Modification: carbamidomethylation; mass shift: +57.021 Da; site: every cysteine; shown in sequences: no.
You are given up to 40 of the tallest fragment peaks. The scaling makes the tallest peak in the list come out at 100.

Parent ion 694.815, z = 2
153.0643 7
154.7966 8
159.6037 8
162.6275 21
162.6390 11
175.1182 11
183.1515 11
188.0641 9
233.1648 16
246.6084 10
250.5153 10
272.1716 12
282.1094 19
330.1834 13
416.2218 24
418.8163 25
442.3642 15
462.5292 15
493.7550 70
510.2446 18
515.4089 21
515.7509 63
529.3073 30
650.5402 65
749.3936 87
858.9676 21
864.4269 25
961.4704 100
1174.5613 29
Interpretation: FLS[+79.9663]PDGYLGSPR
P(correct): 99%
Alternative assignments: none in contention
Monoisotopic mass: 1387.6173 Da
Intensity explained: 49%
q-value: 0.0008
Precursor neutral mass: 1387.615 Da
Assignments:
175.1182,y1
233.1648,a2
272.1716,y2
330.1834,b3-H3PO4
416.2218,y4
515.7509,y10-H3PO4(2+)
529.3073,y5
749.3936,y7
864.4269,y8
961.4704,y9

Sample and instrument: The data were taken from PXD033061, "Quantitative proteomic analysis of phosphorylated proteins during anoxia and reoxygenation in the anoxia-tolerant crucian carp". Species of origin: Carassius carassius. The proteins underwent trypsin digestion. The instrument was Q Exactive.